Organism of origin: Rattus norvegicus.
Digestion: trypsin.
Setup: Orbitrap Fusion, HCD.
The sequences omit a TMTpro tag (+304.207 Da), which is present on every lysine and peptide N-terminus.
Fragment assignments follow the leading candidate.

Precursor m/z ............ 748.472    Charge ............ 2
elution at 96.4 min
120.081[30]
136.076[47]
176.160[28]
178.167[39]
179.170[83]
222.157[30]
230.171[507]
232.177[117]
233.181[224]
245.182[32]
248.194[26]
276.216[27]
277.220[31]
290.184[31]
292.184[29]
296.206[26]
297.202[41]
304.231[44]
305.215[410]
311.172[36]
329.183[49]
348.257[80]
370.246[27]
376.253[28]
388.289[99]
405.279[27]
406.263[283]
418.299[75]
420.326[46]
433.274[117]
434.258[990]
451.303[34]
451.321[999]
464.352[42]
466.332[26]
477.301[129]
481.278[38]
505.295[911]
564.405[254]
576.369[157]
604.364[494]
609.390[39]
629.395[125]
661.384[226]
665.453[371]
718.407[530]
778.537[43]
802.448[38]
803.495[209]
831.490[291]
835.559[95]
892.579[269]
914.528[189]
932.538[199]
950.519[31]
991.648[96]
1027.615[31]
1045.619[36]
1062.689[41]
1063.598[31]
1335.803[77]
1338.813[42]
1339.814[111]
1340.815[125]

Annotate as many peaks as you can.
451.321 → y(1) +K
564.405 → y(2) +I
665.453 → y(3) +T
778.537 → y(4) +I
835.559 → y(5) +G
892.579 → y(6) +G
991.648 → y(7) +V
1062.689 → y(8) +A
434.258 → b(1) +E
505.295 → b(2) +A
604.364 → b(3) +V
661.384 → b(4) +G
718.407 → b(5) +G
831.490 → b(6) +I
932.538 → b(7) +T
1045.619 → b(8) +I
914.528 → b(7)-18
1027.615 → b(8)-18
406.263 → a(1)
477.301 → a(2)
576.369 → a(3)
803.495 → a(6)
329.183 → internal GGIT
305.215 → whole tag

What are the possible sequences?
EAVGGITIK
Estimated confidence: high, 99%

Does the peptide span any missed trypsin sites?
The peptide contains none.